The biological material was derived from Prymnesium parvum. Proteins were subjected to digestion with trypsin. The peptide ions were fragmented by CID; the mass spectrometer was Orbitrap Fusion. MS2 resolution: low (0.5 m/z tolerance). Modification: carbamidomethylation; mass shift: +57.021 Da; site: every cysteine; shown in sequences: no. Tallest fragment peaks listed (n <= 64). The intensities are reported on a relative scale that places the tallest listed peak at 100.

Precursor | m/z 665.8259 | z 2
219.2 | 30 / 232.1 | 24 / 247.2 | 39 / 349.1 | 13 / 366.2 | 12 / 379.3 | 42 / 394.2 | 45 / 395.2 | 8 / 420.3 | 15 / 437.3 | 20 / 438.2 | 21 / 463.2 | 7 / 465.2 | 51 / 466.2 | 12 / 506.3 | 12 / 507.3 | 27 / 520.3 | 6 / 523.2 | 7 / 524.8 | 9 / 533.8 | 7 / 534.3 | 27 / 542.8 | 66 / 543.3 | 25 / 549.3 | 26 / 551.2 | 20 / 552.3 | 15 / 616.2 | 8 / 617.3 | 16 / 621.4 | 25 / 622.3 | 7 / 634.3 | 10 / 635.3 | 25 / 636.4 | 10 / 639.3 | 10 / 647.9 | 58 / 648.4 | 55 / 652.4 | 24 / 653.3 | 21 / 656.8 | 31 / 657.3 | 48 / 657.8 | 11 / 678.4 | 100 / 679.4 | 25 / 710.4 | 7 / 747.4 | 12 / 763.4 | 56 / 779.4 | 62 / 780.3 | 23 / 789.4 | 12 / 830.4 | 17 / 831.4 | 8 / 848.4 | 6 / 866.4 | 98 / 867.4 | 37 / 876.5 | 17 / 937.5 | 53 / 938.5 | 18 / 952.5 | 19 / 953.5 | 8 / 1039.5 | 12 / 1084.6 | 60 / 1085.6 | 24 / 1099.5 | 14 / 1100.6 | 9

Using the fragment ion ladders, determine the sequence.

Neutral precursor mass: 1329.637 Da, from m/z 665.8259 at charge 2+.

y-ion ladder, read starting at the C-terminus, from H2O plus a proton (19.018):
y2 232.1: +213.1 = possibly G + R, or N + V
y3 379.3: +147.2 = F
y4 507.3: +128.0 = K/Q
y5 621.4: +114.1 = N
y6 678.4: +57.0 = G
y7 779.4: +101.0 = T
y8 866.4: +87.0 = S
y9 937.5: +71.1 = A
y10 1084.6: +147.1 = F
Whole peptide (MH+) minus the last y ion: 246.0 = possibly D + M, or F + V, or M(+15.99) + V

The b series is read from the N-terminus and starts from a proton (1.007):
b2 247.2: +246.2 = possibly D + M, or F + V, or M(+15.99) + V
b3 394.2: +147.0 = F
b4 465.2: +71.0 = A
b5 552.3: +87.1 = S
b7 710.4: +158.1 = possibly A + S, or G + T
b9 952.5: +242.1 = possibly E + L/I, or K/Q + N
b10 1099.5: +147.0 = F
Gap from the last b ion to MH+ - H2O: 213.1 = possibly G + R, or N + V

Putting the steps together: <gap 246.2>FASTGN(K/Q)F<gap 213.1>. This is not a full sequence.

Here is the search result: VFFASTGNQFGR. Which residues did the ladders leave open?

- VF: calculated 246.137, observed 246.2
- GR: calculated 213.123, observed 213.1
Peptide mass: 1329.647 Da (calculated).

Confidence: high, 99%
Peaks accounted for:
m/z 219.2: a2
m/z 232.1: y2
m/z 247.2: b2
m/z 366.2: a3
m/z 379.3: y3
m/z 394.2: b3
m/z 395.2: b3 isotope
m/z 437.3: a4
m/z 465.2: b4
m/z 466.2: b4 isotope
m/z 507.3: y4
m/z 533.8: y10-18^2+
m/z 534.3: b5-18
m/z 542.8: y10^2+
m/z 552.3: b5
m/z 616.2: y11^2+
m/z 621.4: y5
m/z 622.3: y5 isotope
m/z 635.3: b6-18
m/z 636.4: b6-18 isotope
m/z 657.3: prec-18^2+
m/z 678.4: y6
m/z 679.4: y6 isotope
m/z 710.4: b7
m/z 779.4: y7
m/z 780.3: y7 isotope
m/z 848.4: y8-18
m/z 866.4: y8
m/z 867.4: y8 isotope
m/z 937.5: y9
m/z 938.5: y9 isotope
m/z 952.5: b9
m/z 953.5: b9 isotope
m/z 1084.6: y10
m/z 1085.6: y10 isotope
m/z 1099.5: b10
m/z 1100.6: b10 isotope